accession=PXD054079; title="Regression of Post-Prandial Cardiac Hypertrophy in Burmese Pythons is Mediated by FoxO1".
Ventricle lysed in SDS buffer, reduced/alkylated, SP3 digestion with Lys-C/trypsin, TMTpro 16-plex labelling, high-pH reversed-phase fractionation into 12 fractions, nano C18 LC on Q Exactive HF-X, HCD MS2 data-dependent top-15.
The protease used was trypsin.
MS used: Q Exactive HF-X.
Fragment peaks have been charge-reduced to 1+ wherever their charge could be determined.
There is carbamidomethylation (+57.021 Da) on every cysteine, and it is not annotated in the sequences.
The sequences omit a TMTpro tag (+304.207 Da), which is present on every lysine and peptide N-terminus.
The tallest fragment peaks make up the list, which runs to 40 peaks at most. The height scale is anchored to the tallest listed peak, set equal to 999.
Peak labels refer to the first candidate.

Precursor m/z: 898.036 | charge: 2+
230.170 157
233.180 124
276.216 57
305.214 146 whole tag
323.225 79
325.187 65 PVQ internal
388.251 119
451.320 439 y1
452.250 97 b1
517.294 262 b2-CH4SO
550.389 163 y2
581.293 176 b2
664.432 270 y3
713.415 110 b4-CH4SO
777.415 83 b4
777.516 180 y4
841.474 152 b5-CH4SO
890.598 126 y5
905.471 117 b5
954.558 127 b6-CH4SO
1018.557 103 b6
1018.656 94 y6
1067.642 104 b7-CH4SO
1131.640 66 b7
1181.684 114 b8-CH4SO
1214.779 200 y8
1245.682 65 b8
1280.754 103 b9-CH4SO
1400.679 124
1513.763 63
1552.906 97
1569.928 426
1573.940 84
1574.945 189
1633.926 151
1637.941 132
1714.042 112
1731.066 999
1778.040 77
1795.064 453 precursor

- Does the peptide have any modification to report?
  Yes, list oxidation on M1.

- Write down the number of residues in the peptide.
  Residue count: 10.

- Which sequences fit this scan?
  M(+15.99)EPVQLLNVK, probability 0.99

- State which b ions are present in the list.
  b1, b2, b4, b5, b6, b7 and b8.